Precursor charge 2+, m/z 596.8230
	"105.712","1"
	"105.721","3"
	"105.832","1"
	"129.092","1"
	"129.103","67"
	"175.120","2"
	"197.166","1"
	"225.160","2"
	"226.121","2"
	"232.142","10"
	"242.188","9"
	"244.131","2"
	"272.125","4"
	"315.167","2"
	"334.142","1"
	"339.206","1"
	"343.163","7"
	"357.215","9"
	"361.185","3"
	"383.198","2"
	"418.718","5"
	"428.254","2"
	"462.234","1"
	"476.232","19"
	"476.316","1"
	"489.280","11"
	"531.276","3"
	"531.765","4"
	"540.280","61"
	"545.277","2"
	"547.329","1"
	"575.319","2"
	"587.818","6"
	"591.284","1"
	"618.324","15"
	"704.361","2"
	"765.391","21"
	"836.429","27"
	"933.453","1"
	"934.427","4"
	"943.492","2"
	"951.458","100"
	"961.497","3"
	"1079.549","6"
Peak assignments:
  175.120 y1+
  232.142 y2+
  361.185 y3+
  489.280 y4+
  618.324 y5+
  765.391 y6+
  383.198 y6++
  836.429 y7+
  418.718 y7++
  951.458 y8+
  476.232 y8++
  1079.549 y9+
  540.280 y9++
  242.188 b2+
  357.215 b3+
  428.254 b4+
  575.319 b5+
  704.361 b6+
  961.497 b8+
  933.453 y8-H2O+
  934.427 y8-NH3+
  531.276 y9-H2O++
  531.765 y9-NH3++
  225.160 b2-NH3+
  339.206 b3-H2O+
  943.492 b8-H2O+
  547.329 a5+
  587.818 precursor-H2O++
  244.131 KD internal
  315.167 KDA internal
  334.142 DAF internal
  462.234 KDAF internal
Call: IKDAFEKEGR
Confidence: near certain
Formula: C52H85N15O17
Theoretical neutral mass: 1191.6248 Da
Precursor error: +5.6 ppm
Intensity explained: 79%
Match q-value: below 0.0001
Precursor neutral mass: 1191.631 Da
Order not fixed by the main ion series: none

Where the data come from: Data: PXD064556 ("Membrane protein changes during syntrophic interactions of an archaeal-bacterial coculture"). The study's record names Nitratidesulfovibrio vulgaris str. Hildenborough and Methanococcus maripaludis S2. Proteolysis: trypsin. Instrument used: Orbitrap Exploris 480. Fragmentation used: HCD.